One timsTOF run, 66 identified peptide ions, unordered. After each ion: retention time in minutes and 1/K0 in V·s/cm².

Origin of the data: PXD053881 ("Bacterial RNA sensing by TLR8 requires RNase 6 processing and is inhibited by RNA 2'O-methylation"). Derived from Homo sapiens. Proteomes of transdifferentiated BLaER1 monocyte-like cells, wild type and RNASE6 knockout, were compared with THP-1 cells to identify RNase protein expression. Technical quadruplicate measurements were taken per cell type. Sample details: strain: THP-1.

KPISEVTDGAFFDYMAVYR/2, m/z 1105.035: 79.4 min, 1/K0 1.234
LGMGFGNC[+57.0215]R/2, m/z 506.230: 30.3 min, 1/K0 0.833
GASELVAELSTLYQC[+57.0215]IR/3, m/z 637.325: 91.4 min, 1/K0 0.916
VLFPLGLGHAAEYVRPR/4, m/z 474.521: 68.3 min, 1/K0 0.803
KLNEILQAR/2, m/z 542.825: 20.6 min, 1/K0 0.874
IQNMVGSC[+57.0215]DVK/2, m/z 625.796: 20.6 min, 1/K0 0.912
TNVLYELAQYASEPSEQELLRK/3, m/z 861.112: 85.5 min, 1/K0 1.069
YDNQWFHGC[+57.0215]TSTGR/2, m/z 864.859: 32.9 min, 1/K0 1.062
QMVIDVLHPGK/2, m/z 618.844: 48.5 min, 1/K0 0.950
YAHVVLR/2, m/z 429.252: 11.1 min, 1/K0 0.788
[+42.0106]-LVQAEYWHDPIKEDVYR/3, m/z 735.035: 67.9 min, 1/K0 0.945
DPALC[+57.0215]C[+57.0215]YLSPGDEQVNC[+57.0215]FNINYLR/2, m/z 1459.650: 85.4 min, 1/K0 1.381
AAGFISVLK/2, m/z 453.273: 53.6 min, 1/K0 0.798
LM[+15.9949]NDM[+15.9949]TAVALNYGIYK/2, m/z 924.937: 59.6 min, 1/K0 1.109
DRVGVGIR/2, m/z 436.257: 10.4 min, 1/K0 0.783
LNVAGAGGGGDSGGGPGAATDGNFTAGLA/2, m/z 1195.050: 69.7 min, 1/K0 1.238
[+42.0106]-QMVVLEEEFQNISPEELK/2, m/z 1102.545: 91.1 min, 1/K0 1.274
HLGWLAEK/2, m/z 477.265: 25.4 min, 1/K0 0.845
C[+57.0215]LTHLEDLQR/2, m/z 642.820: 27.8 min, 1/K0 0.953
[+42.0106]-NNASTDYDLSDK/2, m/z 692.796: 24.2 min, 1/K0 0.951
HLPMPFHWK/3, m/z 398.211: 47.1 min, 1/K0 0.727
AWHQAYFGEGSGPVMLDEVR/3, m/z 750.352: 67.9 min, 1/K0 0.861
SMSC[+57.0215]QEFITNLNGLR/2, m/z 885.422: 71.4 min, 1/K0 1.097
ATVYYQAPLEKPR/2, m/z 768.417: 30.2 min, 1/K0 1.044
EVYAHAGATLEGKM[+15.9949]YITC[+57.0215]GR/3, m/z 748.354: 58.2 min, 1/K0 0.907
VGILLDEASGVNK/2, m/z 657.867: 51.3 min, 1/K0 0.954
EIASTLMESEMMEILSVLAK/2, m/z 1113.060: 95.3 min, 1/K0 1.242
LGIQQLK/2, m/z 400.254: 27.3 min, 1/K0 0.772
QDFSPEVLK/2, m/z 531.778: 41.0 min, 1/K0 0.860
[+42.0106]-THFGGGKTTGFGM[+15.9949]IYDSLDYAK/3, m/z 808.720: 66.9 min, 1/K0 0.948
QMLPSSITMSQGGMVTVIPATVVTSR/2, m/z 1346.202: 84.9 min, 1/K0 1.364
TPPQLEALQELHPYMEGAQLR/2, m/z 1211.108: 77.6 min, 1/K0 1.375
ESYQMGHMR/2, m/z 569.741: 9.8 min, 1/K0 0.895
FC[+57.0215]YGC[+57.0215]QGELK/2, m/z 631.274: 27.5 min, 1/K0 0.924
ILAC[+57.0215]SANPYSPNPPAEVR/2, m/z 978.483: 46.3 min, 1/K0 1.134
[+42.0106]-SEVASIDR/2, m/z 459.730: 30.5 min, 1/K0 0.815
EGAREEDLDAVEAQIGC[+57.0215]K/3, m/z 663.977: 49.9 min, 1/K0 0.913
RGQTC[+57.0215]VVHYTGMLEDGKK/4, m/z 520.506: 22.8 min, 1/K0 0.789
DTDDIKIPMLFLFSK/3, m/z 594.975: 91.1 min, 1/K0 0.797
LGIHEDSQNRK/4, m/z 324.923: 4.6 min, 1/K0 0.683
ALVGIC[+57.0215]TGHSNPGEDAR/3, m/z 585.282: 25.4 min, 1/K0 0.816
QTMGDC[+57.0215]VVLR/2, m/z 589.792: 31.8 min, 1/K0 0.902
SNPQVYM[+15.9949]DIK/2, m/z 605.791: 22.1 min, 1/K0 0.898
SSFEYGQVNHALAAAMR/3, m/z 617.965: 60.8 min, 1/K0 0.896
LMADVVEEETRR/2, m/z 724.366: 34.9 min, 1/K0 1.036
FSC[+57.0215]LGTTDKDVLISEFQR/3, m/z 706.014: 68.2 min, 1/K0 0.870
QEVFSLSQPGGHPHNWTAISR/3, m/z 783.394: 50.9 min, 1/K0 0.932
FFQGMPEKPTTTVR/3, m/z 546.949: 38.0 min, 1/K0 0.833
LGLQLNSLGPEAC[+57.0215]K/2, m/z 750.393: 62.5 min, 1/K0 1.019
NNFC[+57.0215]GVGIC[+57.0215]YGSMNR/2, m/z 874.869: 53.0 min, 1/K0 1.066
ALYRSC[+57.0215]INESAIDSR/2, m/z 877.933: 62.7 min, 1/K0 1.131
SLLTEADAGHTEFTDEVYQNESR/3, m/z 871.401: 64.2 min, 1/K0 0.949
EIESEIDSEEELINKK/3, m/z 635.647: 52.4 min, 1/K0 0.910
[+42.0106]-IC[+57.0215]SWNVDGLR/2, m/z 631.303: 72.0 min, 1/K0 0.925
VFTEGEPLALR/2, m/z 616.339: 53.1 min, 1/K0 0.917
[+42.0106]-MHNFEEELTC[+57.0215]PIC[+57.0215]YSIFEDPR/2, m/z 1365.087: 89.3 min, 1/K0 1.337
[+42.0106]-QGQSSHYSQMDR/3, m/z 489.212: 22.4 min, 1/K0 0.770
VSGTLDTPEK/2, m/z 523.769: 11.7 min, 1/K0 0.838
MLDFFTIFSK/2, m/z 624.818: 91.2 min, 1/K0 0.927
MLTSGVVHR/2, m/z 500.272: 12.7 min, 1/K0 0.869
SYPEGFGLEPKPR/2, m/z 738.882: 38.2 min, 1/K0 1.064
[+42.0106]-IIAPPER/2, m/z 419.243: 43.9 min, 1/K0 0.761
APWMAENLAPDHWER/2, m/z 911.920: 66.2 min, 1/K0 1.149
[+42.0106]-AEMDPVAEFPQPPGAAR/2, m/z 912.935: 78.1 min, 1/K0 1.118
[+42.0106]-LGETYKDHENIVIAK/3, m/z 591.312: 35.9 min, 1/K0 0.857
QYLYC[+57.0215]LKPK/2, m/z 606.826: 27.8 min, 1/K0 0.959